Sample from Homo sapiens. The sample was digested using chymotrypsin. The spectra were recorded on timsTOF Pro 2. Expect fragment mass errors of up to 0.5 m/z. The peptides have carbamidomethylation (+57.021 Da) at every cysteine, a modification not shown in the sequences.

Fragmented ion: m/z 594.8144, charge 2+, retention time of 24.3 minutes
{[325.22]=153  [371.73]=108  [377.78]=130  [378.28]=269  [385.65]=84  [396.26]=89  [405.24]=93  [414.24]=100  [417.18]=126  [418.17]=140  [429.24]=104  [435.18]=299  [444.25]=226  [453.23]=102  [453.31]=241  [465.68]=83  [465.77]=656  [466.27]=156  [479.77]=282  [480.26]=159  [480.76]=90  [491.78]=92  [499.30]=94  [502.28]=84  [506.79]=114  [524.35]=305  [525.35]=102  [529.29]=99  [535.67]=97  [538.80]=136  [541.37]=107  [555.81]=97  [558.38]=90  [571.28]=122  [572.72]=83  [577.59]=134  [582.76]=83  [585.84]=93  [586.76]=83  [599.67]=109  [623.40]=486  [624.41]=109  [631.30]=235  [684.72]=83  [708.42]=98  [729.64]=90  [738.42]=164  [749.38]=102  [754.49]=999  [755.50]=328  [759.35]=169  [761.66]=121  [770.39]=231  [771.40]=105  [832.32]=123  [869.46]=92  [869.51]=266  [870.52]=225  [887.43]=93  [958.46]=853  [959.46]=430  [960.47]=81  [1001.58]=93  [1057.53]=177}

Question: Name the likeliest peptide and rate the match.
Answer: STMDPVQKAVL [98%]

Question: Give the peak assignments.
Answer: y5 = 558.38, y7 = 754.49, y7²⁺ = 377.78, y8 = 869.51, b4 = 435.18, b6 = 631.30, b7 = 759.35, b8 = 887.43, b9 = 958.46, b10 = 1057.53, y5-NH3 = 541.37, b4-H2O = 417.18, precursor-H2O²⁺ = 585.84, y7 M+1 = 755.50, b9 M+1 = 959.46

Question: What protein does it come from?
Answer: Zinc finger protein 385A (ZNF385A, Q96PM9), residues 48 to 58 (not unique: other genes encoding it, 1).

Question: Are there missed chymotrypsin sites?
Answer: No site was missed.